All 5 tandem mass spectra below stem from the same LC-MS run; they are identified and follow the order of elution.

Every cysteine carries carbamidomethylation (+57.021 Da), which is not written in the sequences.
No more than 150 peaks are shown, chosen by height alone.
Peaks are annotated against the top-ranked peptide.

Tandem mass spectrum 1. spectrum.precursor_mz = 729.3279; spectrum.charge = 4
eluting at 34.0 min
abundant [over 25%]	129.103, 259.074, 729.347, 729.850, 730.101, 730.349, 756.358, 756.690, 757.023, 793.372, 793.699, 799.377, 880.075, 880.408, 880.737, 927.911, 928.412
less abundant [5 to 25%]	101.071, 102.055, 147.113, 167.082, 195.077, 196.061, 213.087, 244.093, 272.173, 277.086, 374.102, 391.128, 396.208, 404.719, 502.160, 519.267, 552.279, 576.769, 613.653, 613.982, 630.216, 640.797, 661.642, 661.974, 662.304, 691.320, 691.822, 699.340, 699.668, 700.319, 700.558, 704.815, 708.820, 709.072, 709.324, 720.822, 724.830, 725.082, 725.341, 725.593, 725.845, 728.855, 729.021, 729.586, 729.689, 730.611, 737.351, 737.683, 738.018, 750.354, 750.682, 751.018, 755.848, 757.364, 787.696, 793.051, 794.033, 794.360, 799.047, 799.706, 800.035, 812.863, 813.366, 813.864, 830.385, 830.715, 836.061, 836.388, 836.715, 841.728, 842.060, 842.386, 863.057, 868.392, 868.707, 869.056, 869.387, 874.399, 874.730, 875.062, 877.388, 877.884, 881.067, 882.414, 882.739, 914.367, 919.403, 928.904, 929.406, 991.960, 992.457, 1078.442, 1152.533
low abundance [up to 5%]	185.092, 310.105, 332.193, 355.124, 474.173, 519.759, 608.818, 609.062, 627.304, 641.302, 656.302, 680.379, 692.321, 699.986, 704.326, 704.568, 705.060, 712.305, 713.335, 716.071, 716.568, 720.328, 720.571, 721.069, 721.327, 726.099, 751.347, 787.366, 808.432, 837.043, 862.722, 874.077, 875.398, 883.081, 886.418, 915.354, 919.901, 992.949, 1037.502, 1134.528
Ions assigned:
147.113 y1 +K
332.193 y4 +GGA
552.279 y6 +GY
680.379 y7 +K
808.432 y8 +Q
404.719 y8++
1037.502 y10 +ND
1152.533 y11 +D
576.769 y11++
640.797 y12++ +Q
691.320 y13++ +T
755.848 y14++ +E
812.863 y15++ +N
877.388 y16++ +E
927.911 y17++ +T
991.960 y18++ +K
661.642 y18+++
699.340 y19+++ +L
737.351 y20+++ +N
756.358 y21+++ +G
799.047 y22+++ +Q
841.728 y23+++ +Q
880.075 y24+++ +D
277.086 b2 +EM[+15.9949]
129.103 y1-H2O
396.208 y8-NH3++
919.403 y17-NH3++
213.087 b2-CH4SO
259.074 b2-H2O
374.102 b3-H2O
502.160 b4-H2O
630.216 b5-H2O
914.367 b8-H2O
915.354 b8-NH3
102.055 a1
724.830 p-H2O++++
244.093 int(DQ)
391.128 int(M[+15.9949]DQ)
101.071 Q immonium
641.302 y12++ M+1
661.974 y18+++ M+1
662.304 y18+++ M+2
691.822 y13++ M+1
692.321 y13++ M+2
699.668 y19+++ M+1
725.082 p-H2O++++ M+1
737.683 y20+++ M+1
738.018 y20+++ M+2
756.690 y21+++ M+1
757.023 y21+++ M+2
757.364 y21+++ M+3
799.377 y22+++ M+1
799.706 y22+++ M+2
800.035 y22+++ M+3
813.366 y15++ M+1
813.864 y15++ M+2
842.060 y23+++ M+1
877.884 y16++ M+1
880.408 y24+++ M+1
880.737 y24+++ M+2
881.067 y24+++ M+3
919.901 y17-NH3++ M+1
928.412 y17++ M+1
992.457 y18++ M+1
Proposed peptide: EM[+15.9949]DQQGNLKTENETQDNDQKGYGGAK
Confidence in the match: confident, 99%
Close rivals: n/a
Calculated mass: 2913.2683 Da
Cleavages seen: 20 of 25
Measured neutral mass: 2913.282 Da
Order taken from the database: E1-M2, N17-D18, G21-Y22, G23-A25

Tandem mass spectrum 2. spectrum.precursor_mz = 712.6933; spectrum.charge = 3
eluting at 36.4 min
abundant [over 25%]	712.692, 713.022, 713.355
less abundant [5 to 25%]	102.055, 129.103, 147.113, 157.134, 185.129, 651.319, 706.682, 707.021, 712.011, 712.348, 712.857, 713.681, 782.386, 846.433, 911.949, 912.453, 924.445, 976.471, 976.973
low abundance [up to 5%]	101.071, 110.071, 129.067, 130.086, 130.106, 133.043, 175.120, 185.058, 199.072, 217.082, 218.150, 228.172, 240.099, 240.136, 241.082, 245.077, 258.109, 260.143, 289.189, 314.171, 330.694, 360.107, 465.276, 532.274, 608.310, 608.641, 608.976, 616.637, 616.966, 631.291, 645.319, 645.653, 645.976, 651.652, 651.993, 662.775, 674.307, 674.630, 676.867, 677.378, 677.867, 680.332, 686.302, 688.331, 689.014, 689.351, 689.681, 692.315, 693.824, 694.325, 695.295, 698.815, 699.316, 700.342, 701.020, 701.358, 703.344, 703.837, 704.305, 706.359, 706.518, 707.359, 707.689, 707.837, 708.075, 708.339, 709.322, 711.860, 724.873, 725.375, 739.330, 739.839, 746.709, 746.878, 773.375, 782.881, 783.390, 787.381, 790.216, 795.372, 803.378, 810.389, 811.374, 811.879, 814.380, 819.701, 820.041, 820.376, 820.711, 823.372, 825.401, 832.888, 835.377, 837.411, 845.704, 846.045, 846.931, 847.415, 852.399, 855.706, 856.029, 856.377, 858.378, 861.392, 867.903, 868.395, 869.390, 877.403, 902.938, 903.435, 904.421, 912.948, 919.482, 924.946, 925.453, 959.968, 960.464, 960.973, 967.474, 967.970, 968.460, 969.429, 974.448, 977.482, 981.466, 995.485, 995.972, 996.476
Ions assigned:
147.113 y1 +K
218.150 y2 +A
289.189 y3 +A
532.274 y10++
724.873 y14++
782.386 y15++ +D
846.433 y16++ +K
911.949 y17++ +M
976.471 y18++ +E
651.319 y18+++
689.014 y19+++ +L
185.129 b2 +AL
314.171 b3 +E
688.331 b6 +MKD
924.445 b17++
959.968 b18++ +A
995.485 b19++ +A
129.103 y1-H2O
130.086 y1-NH3
645.319 y12-NH3++
773.375 y15-H2O++
967.474 y18-H2O++
157.134 a2
706.682 p-H2O+++
712.692 p+++
199.072 int(TD-H2O)
217.082 int(TD)
258.109 int(DAA)
260.143 int(MK)
102.055 E immonium
130.106 y1-H2O M+1
651.652 y18+++ M+1
689.351 y19+++ M+1
689.681 y19+++ M+2
707.021 p-H2O+++ M+1
707.359 p-H2O+++ M+2
707.689 p-H2O+++ M+3
713.022 p+++ M+1
713.355 p+++ M+2
725.375 y14++ M+1
782.881 y15++ M+1
783.390 y15++ M+2
846.931 y16++ M+1
912.453 y17++ M+1
912.948 y17++ M+2
924.946 b17++ M+1
925.453 b17++ M+2
960.464 b18++ M+1
960.973 b18++ M+2
967.970 y18-H2O++ M+1
976.973 y18++ M+1
977.482 y18++ M+2
Proposed peptide: ALEMKDAAKDRTAETTDAAK
Confidence in the match: fairly confident, 90%
Close rivals: n/a
Calculated mass: 2135.0528 Da
Cleavages seen: 10 of 19
Measured neutral mass: 2135.058 Da
Order taken from the database: A7-D10, R11-D17

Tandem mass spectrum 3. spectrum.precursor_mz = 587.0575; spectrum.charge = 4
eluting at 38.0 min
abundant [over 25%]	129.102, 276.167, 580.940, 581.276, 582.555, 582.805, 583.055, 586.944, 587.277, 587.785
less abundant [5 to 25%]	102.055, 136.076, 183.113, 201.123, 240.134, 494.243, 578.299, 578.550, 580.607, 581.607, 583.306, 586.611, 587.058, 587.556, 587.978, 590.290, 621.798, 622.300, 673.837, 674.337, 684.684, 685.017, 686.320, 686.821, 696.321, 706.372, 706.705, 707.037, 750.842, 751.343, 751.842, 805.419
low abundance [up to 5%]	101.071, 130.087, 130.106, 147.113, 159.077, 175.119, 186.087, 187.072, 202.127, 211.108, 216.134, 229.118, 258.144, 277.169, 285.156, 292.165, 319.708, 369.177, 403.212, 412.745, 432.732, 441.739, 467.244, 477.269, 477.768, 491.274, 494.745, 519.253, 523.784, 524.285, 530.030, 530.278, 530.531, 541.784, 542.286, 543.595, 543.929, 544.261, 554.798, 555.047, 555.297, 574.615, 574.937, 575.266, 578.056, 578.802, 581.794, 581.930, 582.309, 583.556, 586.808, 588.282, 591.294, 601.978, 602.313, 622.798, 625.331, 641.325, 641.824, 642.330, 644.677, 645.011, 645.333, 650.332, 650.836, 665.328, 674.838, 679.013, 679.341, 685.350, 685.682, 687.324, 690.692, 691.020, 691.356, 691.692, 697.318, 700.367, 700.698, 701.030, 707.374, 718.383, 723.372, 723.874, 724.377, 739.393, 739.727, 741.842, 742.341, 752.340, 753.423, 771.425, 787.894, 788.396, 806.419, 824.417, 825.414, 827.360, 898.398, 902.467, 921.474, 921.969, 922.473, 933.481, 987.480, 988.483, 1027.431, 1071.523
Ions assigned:
175.119 y1 +R
276.167 y2 +T
519.253 y4 +QD
590.290 y5 +A
718.383 y6 +K
240.134 y6+++
805.419 y7 +S
403.212 y7++
933.481 y8 +Q
467.244 y8++
523.784 y9++ +I
673.837 y12++ +GQD
723.372 y13++ +V
787.894 y14++ +E
902.467 y16++ +TK
601.978 y16+++
644.677 y17+++ +K
706.372 y19+++ +GQ
530.030 y19++++
739.393 y20+++ +V
554.798 y20++++
229.118 b2 +EV
650.332 b12++
690.692 b19+++
788.396 y7-NH3
665.328 y12-NH3++
211.108 b2-H2O
625.331 b6-H2O
753.423 b7-H2O
441.739 b8-H2O++
491.274 b9-H2O++
641.325 b12-H2O++
102.055 a1
201.123 a2
258.144 a3
582.555 p-H2O++++
582.805 p-NH3++++
587.058 p++++
186.087 int(GQ)
216.134 int(SK)
285.156 int(VGQ)
101.071 Q immonium
202.127 a2 M+1
277.169 y2 M+1
524.285 y9++ M+1
530.278 y19++++ M+1
530.531 y19++++ M+2
555.047 y20++++ M+1
555.297 y20++++ M+2
583.055 p-NH3++++ M+1
583.306 p-NH3++++ M+2
583.556 p-NH3++++ M+3
591.294 y5 M+1
602.313 y16+++ M+1
641.824 b12-H2O++ M+1
642.330 b12-H2O++ M+2
645.011 y17+++ M+1
650.836 b12++ M+1
674.337 y12++ M+1
674.838 y12++ M+2
691.020 b19+++ M+1
691.356 b19+++ M+2
691.692 b19+++ M+3
706.705 y19+++ M+1
707.037 y19+++ M+2
707.374 y19+++ M+3
723.874 y13++ M+1
724.377 y13++ M+2
739.727 y20+++ M+1
806.419 y7 M+1
Proposed peptide: EVGQKTKEVGQDIQSKAQDTR
Confidence in the match: confident, 99%
Close rivals: n/a
Calculated mass: 2344.1983 Da
Cleavages seen: 15 of 20
Measured neutral mass: 2344.201 Da
Order taken from the database: G3-Q4, T6-K7, G10-D12, Q18-D19

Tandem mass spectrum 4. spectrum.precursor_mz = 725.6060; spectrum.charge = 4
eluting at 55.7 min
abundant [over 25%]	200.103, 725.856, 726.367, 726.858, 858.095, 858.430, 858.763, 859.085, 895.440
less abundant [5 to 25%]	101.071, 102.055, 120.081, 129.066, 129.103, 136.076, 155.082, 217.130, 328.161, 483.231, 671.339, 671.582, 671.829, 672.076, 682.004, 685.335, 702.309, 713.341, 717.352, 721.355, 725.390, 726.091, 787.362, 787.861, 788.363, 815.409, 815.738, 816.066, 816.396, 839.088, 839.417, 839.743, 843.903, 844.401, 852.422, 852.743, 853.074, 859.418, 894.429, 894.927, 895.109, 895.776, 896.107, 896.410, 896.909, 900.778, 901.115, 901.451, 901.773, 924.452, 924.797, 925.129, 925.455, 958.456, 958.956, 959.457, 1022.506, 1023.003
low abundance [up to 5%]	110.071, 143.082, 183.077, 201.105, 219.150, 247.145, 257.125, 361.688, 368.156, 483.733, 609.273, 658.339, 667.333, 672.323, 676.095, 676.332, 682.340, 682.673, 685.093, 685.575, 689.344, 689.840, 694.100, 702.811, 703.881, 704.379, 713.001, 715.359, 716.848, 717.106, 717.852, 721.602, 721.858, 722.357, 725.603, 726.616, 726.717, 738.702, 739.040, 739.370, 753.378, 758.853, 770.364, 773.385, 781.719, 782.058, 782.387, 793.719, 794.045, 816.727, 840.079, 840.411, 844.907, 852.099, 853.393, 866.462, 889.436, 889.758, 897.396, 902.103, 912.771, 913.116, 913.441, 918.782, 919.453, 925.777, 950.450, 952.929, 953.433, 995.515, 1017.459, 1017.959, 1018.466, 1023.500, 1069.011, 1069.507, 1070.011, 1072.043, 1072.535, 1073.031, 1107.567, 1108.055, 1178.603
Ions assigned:
361.688 y5++
483.231 y7++ +QD
609.273 y9++ +HD
702.309 y11++ +GE
758.853 y12++ +L
787.362 y13++ +G
843.903 y14++ +L
894.429 y15++ +T
958.456 y16++ +Q
1022.506 y17++ +K
682.004 y17+++
1072.043 y18++ +V
1107.567 y19++ +A
738.702 y19+++
781.719 y20+++ +E
815.409 y21+++ +T
839.088 y22+++ +A
858.095 y23+++ +G
900.778 y24+++ +Q
924.452 y25+++ +A
129.066 b2 +GA
200.103 b3 +A
328.161 b4 +Q
368.156 b5-NH3
101.071 a2
721.355 p-NH3++++
143.082 int(AA)
257.125 int(AQG)
102.055 E immonium
110.071 H immonium
136.076 Y immonium
201.105 b3 M+1
483.733 y7++ M+1
682.340 y17+++ M+1
682.673 y17+++ M+2
702.811 y11++ M+1
721.602 p-NH3++++ M+1
721.858 p-NH3++++ M+2
739.040 y19+++ M+1
739.370 y19+++ M+2
782.058 y20+++ M+1
782.387 y20+++ M+2
787.861 y13++ M+1
788.363 y13++ M+2
815.738 y21+++ M+1
816.066 y21+++ M+2
816.396 y21+++ M+3
839.417 y22+++ M+1
839.743 y22+++ M+2
840.079 y22+++ M+3
844.401 y14++ M+1
844.907 y14++ M+2
858.430 y23+++ M+1
858.763 y23+++ M+2
894.927 y15++ M+1
901.115 y24+++ M+1
901.451 y24+++ M+2
958.956 y16++ M+1
959.457 y16++ M+2
1023.003 y17++ M+1
1023.500 y17++ M+2
1072.535 y18++ M+1
1073.031 y18++ M+2
Proposed peptide: GAAQGATEAVKQTLGLGEHDQDNRRNY
Confidence in the match: confident, 99%
Close rivals: n/a
Calculated mass: 2898.3969 Da
Cleavages seen: 18 of 26
Measured neutral mass: 2898.395 Da
Order taken from the database: G1-A2, G17-E18, H19-D20, Q21-D22, N23-Y27

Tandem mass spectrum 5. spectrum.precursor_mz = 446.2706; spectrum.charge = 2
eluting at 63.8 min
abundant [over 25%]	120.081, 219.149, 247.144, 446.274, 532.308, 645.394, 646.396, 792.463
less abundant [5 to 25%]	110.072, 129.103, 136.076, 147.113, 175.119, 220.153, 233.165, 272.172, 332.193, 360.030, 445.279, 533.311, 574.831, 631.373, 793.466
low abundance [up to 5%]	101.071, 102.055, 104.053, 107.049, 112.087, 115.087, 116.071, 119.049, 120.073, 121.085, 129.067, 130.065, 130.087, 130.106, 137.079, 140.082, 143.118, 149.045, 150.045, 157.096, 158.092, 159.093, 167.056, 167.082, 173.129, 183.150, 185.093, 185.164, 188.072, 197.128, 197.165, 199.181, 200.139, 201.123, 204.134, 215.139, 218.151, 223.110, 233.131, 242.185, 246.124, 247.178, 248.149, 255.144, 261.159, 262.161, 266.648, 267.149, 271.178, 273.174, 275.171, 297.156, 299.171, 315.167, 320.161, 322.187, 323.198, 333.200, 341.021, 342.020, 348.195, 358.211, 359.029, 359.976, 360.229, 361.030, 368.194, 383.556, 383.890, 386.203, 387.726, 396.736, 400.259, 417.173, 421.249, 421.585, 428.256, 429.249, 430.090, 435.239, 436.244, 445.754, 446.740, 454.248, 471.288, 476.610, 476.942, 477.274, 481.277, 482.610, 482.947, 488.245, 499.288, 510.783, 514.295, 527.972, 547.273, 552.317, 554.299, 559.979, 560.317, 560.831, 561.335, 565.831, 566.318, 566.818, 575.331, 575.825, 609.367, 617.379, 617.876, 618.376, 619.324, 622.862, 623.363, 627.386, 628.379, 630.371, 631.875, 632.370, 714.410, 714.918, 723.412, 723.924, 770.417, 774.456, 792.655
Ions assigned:
147.113 y1 +K
218.151 y2 +A
275.171 y3 +G
332.193 y4 +G
532.308 y6 +SL
645.394 y7 +L
323.198 y7++
792.463 y8 +F
396.736 y8++
247.144 b2 +VF
360.229 b3 +L
129.103 y1-H2O
130.087 y1-NH3
200.139 y2-H2O
201.123 y2-NH3
315.167 y4-NH3
428.256 y5-NH3
514.295 y6-H2O
627.386 y7-H2O
774.456 y8-H2O
387.726 y8-H2O++
429.249 b4-H2O
219.149 a2
101.071 int(GA-CO)
129.067 int(GA)
233.165 int(FL-CO)
261.159 int(FL)
299.171 int(LGGA)
348.195 int(FLS)
120.081 F immonium
121.085 F immonium M+1
130.106 y1-H2O M+1
220.153 a2 M+1
248.149 b2 M+1
262.161 int(FL) M+1
333.200 y4 M+1
533.311 y6 M+1
646.396 y7 M+1
793.466 y8 M+1
Proposed peptide: VFLSLGGAK
Confidence in the match: confident, 99%
Close rivals: n/a
Calculated mass: 890.5226 Da
Cleavages seen: 7 of 8
Measured neutral mass: 890.527 Da
Order taken from the database: S4-L5

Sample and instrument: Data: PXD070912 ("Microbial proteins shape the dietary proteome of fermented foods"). Bead-beating lysis in 5% SDS, S-Trap digestion with trypsin, 1 µg peptides on 75 cm PepMap C18 nanoLC, 140 min gradient, Orbitrap Exploris 480 DDA top-15. Sample conditions: material: tempeh; extract: SDS lysate, S-Trap tryptic peptides. The proteins underwent trypsin digestion. Instrument: Orbitrap Exploris 480; fragmentation: HCD.